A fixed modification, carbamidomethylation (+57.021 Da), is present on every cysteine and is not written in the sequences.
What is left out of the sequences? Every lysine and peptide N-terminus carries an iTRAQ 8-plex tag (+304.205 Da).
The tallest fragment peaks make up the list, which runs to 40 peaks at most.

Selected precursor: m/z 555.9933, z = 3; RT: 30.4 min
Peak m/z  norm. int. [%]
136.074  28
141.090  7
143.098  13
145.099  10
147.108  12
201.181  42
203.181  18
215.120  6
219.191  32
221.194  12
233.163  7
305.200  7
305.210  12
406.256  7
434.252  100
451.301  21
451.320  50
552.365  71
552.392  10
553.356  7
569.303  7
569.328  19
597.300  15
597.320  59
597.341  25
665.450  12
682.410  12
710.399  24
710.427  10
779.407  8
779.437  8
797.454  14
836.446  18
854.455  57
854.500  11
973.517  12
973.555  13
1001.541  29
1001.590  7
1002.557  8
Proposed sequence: EYLSGFITK, probability 0.99
Precursor mass error: -1.1 ppm | Explained intensity: 60% | Bonds covered: 7 of 8 | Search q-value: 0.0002 | Measured neutral mass: 1664.958 Da | Order taken from the database: S4-G5
Ions assigned: 136.07: imm(Y); 305.21: cleaved tag; 406.26: a1; 434.25: b1; 451.32: y1; 552.37: y2; 569.33: a2; 597.32: b2; 665.45: y3; 682.41: a3; 710.40: b3; 779.44: b4-H2O; 836.45: b5-H2O; 854.46: b5; 1001.54: b6

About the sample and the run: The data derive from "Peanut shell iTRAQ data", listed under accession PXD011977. The sample analysed here came from Arachis hypogaea. Proteomic identification and quantitation of peanut shells under different treatment conditions. Samples were iTRAQ-labelled, pooled into two multiplexed sets, and each set was separated into high-pH reversed-phase fractions analysed by LC-MS/MS. Recorded for this sample: run type: fraction series; material: shell; extract: high-pH reversed-phase peptide fraction; itraq channels: mixed treatment conditions. Proteins were subjected to digestion with trypsin. Acquired on TripleTOF 5600.